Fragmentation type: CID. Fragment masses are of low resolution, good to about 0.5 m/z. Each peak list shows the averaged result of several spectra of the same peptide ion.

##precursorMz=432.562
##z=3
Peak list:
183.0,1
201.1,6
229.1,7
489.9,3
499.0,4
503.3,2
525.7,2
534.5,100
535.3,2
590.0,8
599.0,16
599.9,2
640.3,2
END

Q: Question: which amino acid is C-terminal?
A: R = arginine.

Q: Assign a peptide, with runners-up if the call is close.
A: VEAEQVHQSLR
Chance of being right: 99%
Alternative assignments: none

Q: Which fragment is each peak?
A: 503.3 y_4, 640.3 y_5, 499.0 y_8^2+, 534.5 y_9^2+, 599.0 y_10^2+, 229.1 b_2, 489.9 y_8-18^2+, 590.0 y_10-18^2+, 201.1 a_2